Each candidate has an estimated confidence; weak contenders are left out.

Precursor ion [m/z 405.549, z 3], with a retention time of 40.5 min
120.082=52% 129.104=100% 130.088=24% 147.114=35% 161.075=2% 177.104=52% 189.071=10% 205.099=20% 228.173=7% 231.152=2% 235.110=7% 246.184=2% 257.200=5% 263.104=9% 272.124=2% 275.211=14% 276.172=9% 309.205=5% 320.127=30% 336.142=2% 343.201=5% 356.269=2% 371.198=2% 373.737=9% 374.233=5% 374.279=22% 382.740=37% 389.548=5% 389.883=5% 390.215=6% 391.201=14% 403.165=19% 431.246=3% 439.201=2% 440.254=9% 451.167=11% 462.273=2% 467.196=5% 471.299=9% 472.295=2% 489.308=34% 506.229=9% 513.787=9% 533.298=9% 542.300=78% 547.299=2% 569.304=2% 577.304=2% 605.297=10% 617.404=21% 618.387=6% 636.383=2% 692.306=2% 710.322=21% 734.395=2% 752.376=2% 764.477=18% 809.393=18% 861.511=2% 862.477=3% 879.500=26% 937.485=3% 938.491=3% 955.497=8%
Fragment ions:
  147.114 y1
  275.211 y2
  374.279 y3
  489.308 y4
  617.404 y5
  309.205 y5(2+)
  764.477 y6
  382.740 y6(2+)
  879.500 y7
  440.254 y7(2+)
  513.787 y8(2+)
  542.300 y9(2+)
  189.071 b2
  336.142 b3
  451.167 b4
  129.104 y1-H2O
  130.088 y1-NH3
  257.200 y2-H2O
  356.269 y3-H2O
  471.299 y4-H2O
  373.737 y6-H2O(2+)
  862.477 y7-NH3
  431.246 y7-H2O(2+)
  533.298 y9-H2O(2+)
  161.075 a2
  177.104 internal GF-CO
  205.099 internal GF
  228.173 internal VK
  235.110 internal FD-CO
  263.104 internal FD
  276.172 internal FK
  320.127 internal GFD
  343.201 internal KDV
  391.201 internal DFK
  467.196 internal GFDF
  506.229 internal DFKD
  120.082 Imm-F
Rank 1: MGFDFKDVKK
Estimated confidence: 99%
Molecular formula: C56H87N13O15S
Explained intensity: 84%
Protein match: Baculoviral IAP repeat-containing protein 8 (BIRC8, Q96P09)
Species: Homo sapiens
Stretches of unproven order: none

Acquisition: Species of origin: Homo sapiens. Digest: trypsin. Fragmentation type: HCD.